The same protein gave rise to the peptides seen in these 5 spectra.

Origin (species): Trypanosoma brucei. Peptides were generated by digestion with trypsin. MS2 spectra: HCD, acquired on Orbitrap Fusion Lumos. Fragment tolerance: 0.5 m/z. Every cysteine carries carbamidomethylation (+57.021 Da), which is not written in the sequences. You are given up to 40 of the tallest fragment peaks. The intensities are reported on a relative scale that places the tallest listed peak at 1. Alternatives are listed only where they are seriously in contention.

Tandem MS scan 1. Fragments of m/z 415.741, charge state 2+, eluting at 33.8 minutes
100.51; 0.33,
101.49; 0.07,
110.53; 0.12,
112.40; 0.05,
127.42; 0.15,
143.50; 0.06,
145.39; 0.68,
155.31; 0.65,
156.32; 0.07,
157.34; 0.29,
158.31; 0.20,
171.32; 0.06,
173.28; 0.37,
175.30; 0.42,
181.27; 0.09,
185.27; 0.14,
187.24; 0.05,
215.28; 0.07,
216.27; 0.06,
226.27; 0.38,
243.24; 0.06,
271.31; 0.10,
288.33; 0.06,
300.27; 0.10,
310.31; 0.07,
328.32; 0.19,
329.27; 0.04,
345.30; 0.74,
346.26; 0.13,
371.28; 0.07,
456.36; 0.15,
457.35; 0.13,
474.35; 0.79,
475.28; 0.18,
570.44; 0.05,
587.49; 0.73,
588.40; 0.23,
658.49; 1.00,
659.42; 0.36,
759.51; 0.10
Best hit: ATALEGLR, confident, 99%
Peak annotations:
100.51; 0.33 "n/a",
101.49; 0.07 "n/a",
110.53; 0.12 "n/a",
112.40; 0.05 "n/a",
127.42; 0.15 "n/a",
143.50; 0.06 "n/a",
145.39; 0.68 "n/a",
155.31; 0.65 "n/a",
156.32; 0.07 "n/a",
157.34; 0.29 "n/a",
158.31; 0.20 "n/a",
171.32; 0.06 "n/a",
173.28; 0.37 "b2",
175.30; 0.42 "y1",
181.27; 0.09 "n/a",
185.27; 0.14 "n/a",
187.24; 0.05 "n/a",
215.28; 0.07 "n/a",
216.27; 0.06 "n/a",
226.27; 0.38 "b3-H2O",
243.24; 0.06 "n/a",
271.31; 0.10 "y2-NH3",
288.33; 0.06 "y2",
300.27; 0.10 "n/a",
310.31; 0.07 "n/a",
328.32; 0.19 "y3-NH3",
329.27; 0.04 "n/a",
345.30; 0.74 "y3",
346.26; 0.13 "n/a",
371.28; 0.07 "y7-H2O++",
456.36; 0.15 "y4-H2O",
457.35; 0.13 "n/a",
474.35; 0.79 "y4",
475.28; 0.18 "y4 13C",
570.44; 0.05 "y5-NH3",
587.49; 0.73 "y5",
588.40; 0.23 "y5 13C",
658.49; 1.00 "y6",
659.42; 0.36 "y6 13C",
759.51; 0.10 "y7"

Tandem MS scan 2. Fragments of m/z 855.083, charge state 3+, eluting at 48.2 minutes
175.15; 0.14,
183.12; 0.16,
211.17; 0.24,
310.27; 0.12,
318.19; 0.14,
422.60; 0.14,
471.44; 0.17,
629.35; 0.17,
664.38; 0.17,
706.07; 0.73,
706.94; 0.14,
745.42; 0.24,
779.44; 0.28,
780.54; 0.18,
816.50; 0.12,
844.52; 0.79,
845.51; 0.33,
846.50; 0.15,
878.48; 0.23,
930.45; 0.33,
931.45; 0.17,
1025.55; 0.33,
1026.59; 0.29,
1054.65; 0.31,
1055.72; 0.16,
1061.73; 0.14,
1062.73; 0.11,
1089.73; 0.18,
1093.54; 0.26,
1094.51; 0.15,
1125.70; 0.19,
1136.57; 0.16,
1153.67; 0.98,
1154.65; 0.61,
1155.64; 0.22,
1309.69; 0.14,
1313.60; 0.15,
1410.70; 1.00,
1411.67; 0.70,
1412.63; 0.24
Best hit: RIM(+15.99)EAAGVPIVPGYYGEDQNPDR, confident, 99%
Peak annotations:
175.15; 0.14 "y1",
183.12; 0.16 "n/a",
211.17; 0.24 "n/a",
310.27; 0.12 "n/a",
318.19; 0.14 "n/a",
422.60; 0.14 "n/a",
471.44; 0.17 "b9++",
629.35; 0.17 "y5",
664.38; 0.17 "n/a",
706.07; 0.73 "y12++",
706.94; 0.14 "n/a",
745.42; 0.24 "b7",
779.44; 0.28 "n/a",
780.54; 0.18 "n/a",
816.50; 0.12 "a8",
844.52; 0.79 "b8",
845.51; 0.33 "b8 13C",
846.50; 0.15 "n/a",
878.48; 0.23 "n/a",
930.45; 0.33 "y8",
931.45; 0.17 "y8 13C",
1025.55; 0.33 "n/a",
1026.59; 0.29 "n/a",
1054.65; 0.31 "b10",
1055.72; 0.16 "b10 13C",
1061.73; 0.14 "n/a",
1062.73; 0.11 "n/a",
1089.73; 0.18 "n/a",
1093.54; 0.26 "y9",
1094.51; 0.15 "y9 13C",
1125.70; 0.19 "n/a",
1136.57; 0.16 "n/a",
1153.67; 0.98 "b11",
1154.65; 0.61 "b11 13C",
1155.64; 0.22 "n/a",
1309.69; 0.14 "n/a",
1313.60; 0.15 "y11",
1410.70; 1.00 "y12",
1411.67; 0.70 "y12 13C",
1412.63; 0.24 "n/a"

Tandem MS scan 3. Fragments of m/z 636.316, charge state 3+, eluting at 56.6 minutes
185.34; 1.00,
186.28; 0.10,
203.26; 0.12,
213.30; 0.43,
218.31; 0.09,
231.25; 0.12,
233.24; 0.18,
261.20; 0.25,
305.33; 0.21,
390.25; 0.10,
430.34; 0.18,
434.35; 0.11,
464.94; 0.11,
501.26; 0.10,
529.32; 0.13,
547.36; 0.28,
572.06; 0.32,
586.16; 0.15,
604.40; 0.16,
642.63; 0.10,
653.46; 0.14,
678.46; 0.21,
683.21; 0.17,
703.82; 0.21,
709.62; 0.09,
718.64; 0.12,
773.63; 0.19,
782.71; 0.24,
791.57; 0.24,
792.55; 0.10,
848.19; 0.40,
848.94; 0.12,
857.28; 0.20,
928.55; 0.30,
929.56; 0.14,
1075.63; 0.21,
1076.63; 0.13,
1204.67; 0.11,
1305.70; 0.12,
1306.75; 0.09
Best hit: IVMEETEFHLMLESAK, confident, 99%
Peak annotations:
185.34; 1.00 "a2",
186.28; 0.10 "n/a",
203.26; 0.12 "n/a",
213.30; 0.43 "b2",
218.31; 0.09 "y2",
231.25; 0.12 "n/a",
233.24; 0.18 "n/a",
261.20; 0.25 "n/a",
305.33; 0.21 "y3",
390.25; 0.10 "n/a",
430.34; 0.18 "n/a",
434.35; 0.11 "y4",
464.94; 0.11 "y8++",
501.26; 0.10 "n/a",
529.32; 0.13 "y5-H2O or y9-H2O++",
547.36; 0.28 "y5",
572.06; 0.32 "n/a",
586.16; 0.15 "n/a",
604.40; 0.16 "n/a",
642.63; 0.10 "n/a",
653.46; 0.14 "y11++",
678.46; 0.21 "y6",
683.21; 0.17 "n/a",
703.82; 0.21 "n/a",
709.62; 0.09 "n/a",
718.64; 0.12 "n/a",
773.63; 0.19 "y13-H2O++ or y7-H2O",
782.71; 0.24 "y13++",
791.57; 0.24 "y7",
792.55; 0.10 "y7 13C",
848.19; 0.40 "y14++",
848.94; 0.12 "n/a",
857.28; 0.20 "n/a",
928.55; 0.30 "y8",
929.56; 0.14 "y8 13C",
1075.63; 0.21 "y9",
1076.63; 0.13 "y9 13C",
1204.67; 0.11 "y10",
1305.70; 0.12 "y11",
1306.75; 0.09 "y11 13C"

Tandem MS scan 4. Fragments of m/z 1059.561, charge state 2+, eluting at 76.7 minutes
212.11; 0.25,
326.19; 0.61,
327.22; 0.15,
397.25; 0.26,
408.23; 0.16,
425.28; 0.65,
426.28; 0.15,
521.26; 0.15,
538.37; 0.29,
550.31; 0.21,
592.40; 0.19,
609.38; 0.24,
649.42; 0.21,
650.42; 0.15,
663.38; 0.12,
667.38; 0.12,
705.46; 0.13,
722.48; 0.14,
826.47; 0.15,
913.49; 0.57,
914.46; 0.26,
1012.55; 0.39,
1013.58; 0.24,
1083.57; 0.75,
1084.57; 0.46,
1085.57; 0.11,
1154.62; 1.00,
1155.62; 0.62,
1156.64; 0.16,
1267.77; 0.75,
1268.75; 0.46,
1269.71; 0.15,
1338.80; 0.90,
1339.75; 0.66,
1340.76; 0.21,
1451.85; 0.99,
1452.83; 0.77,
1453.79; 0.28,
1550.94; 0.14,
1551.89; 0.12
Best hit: EIPNNVLALAAVSYLCSQR, confident, 99%
Peak annotations:
212.11; 0.25 "n/a",
326.19; 0.61 "n/a",
327.22; 0.15 "n/a",
397.25; 0.26 "n/a",
408.23; 0.16 "n/a",
425.28; 0.65 "n/a",
426.28; 0.15 "n/a",
521.26; 0.15 "n/a",
538.37; 0.29 "n/a",
550.31; 0.21 "y4 or b5-H2O",
592.40; 0.19 "n/a",
609.38; 0.24 "n/a",
649.42; 0.21 "b6-H2O",
650.42; 0.15 "n/a",
663.38; 0.12 "y5",
667.38; 0.12 "b6",
705.46; 0.13 "n/a",
722.48; 0.14 "n/a",
826.47; 0.15 "y6",
913.49; 0.57 "y7",
914.46; 0.26 "y7 13C",
1012.55; 0.39 "y8",
1013.58; 0.24 "y8 13C",
1083.57; 0.75 "y9",
1084.57; 0.46 "y9 13C",
1085.57; 0.11 "n/a",
1154.62; 1.00 "y10",
1155.62; 0.62 "y10 13C",
1156.64; 0.16 "n/a",
1267.77; 0.75 "y11",
1268.75; 0.46 "y11 13C",
1269.71; 0.15 "n/a",
1338.80; 0.90 "y12",
1339.75; 0.66 "y12 13C",
1340.76; 0.21 "n/a",
1451.85; 0.99 "y13",
1452.83; 0.77 "y13 13C",
1453.79; 0.28 "n/a",
1550.94; 0.14 "y14",
1551.89; 0.12 "n/a"

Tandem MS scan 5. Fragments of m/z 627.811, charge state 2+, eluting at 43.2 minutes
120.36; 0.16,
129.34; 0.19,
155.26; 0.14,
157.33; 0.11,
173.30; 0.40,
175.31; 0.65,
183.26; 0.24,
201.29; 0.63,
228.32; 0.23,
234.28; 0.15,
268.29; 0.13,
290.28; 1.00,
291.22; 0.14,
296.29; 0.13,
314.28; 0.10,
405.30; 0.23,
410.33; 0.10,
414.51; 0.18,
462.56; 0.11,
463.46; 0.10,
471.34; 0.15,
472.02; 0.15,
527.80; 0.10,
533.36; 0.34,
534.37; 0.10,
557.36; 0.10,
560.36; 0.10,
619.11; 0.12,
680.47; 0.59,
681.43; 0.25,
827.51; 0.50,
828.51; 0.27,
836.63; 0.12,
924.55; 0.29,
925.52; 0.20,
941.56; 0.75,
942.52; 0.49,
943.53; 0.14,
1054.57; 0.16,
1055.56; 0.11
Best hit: EAINFFKDDR, confident, 99%
Peak annotations:
120.36; 0.16 "n/a",
129.34; 0.19 "n/a",
155.26; 0.14 "n/a",
157.33; 0.11 "n/a",
173.30; 0.40 "a2",
175.31; 0.65 "y1",
183.26; 0.24 "b2-H2O",
201.29; 0.63 "b2",
228.32; 0.23 "n/a",
234.28; 0.15 "n/a",
268.29; 0.13 "n/a",
290.28; 1.00 "y2",
291.22; 0.14 "n/a",
296.29; 0.13 "b3-H2O",
314.28; 0.10 "b3",
405.30; 0.23 "y3",
410.33; 0.10 "b4-H2O",
414.51; 0.18 "y6++",
462.56; 0.11 "n/a",
463.46; 0.10 "n/a",
471.34; 0.15 "y7++",
472.02; 0.15 "n/a",
527.80; 0.10 "y8++",
533.36; 0.34 "y4",
534.37; 0.10 "y4 13C",
557.36; 0.10 "b5-H2O",
560.36; 0.10 "n/a",
619.11; 0.12 "p-H2O++",
680.47; 0.59 "y5",
681.43; 0.25 "y5 13C",
827.51; 0.50 "y6",
828.51; 0.27 "y6 13C",
836.63; 0.12 "n/a",
924.55; 0.29 "y7-NH3",
925.52; 0.20 "y7-NH3 13C",
941.56; 0.75 "y7",
942.52; 0.49 "y7 13C",
943.53; 0.14 "n/a",
1054.57; 0.16 "y8",
1055.56; 0.11 "y8 13C"

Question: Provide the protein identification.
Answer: 3-methylcrotonyl-CoA carboxylase, putative (Tb08.10K10.840, Q57YQ4).

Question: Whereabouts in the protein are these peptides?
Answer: RIMEAAGVPIVPGYYGEDQNPDR (131-153), IVMEETEFHLMLESAK (180-195), EAINFFKDDR (197-206), ATALEGLR (418-425), EIPNNVLALAAVSYLCSQR (474-492).

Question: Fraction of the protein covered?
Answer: A total of 76 of 678 residues (11%).